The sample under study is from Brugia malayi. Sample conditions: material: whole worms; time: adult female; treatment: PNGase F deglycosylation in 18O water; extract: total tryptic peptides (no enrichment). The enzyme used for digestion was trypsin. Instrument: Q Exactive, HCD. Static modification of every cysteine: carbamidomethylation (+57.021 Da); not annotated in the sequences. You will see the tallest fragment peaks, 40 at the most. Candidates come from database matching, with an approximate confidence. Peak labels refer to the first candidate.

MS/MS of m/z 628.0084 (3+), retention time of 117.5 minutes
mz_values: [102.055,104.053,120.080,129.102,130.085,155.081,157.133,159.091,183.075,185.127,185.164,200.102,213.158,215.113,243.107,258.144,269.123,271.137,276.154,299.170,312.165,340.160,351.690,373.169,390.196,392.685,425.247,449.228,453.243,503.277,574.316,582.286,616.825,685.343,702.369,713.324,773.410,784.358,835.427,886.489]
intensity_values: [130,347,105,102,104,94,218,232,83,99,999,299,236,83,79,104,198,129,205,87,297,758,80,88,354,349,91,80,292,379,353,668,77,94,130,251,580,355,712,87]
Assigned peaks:
- 276.154: y2+
- 390.196: y3+
- 503.277: y4+
- 574.316: y5+
- 702.369: y6+
- 351.690: y6++
- 773.410: y7+
- 886.489: y8+
- 835.427: y17++
- 213.158: b2+
- 129.102: y1-H2O+
- 130.085: y1-NH3+
- 258.144: y2-H2O+
- 373.169: y3-NH3+
- 685.343: y6-NH3+
- 185.164: a2+
- 155.081: int PG
- 157.133: int AI-CO
- 185.127: int AI
- 200.102: int AQ
- 243.107: int GGGA
- 269.123: int PGGG
- 271.137: int AQA
- 299.170: int ALN
- 340.160: int PGGGA
- 453.243: int PGGGAI
- 102.055: immonium E
- 104.053: immonium M
Best hit: LVPGGGAIEMALAQALNEK
Estimated probability: 90%
Other possibilities: nothing close
PTMs: none; Bonds covered: 8 of 18; Taxon: Brugia malayi; Measured neutral mass: 1881.003 Da; Residues whose order the peaks leave open: L1-V2, P3-A11, E18-K19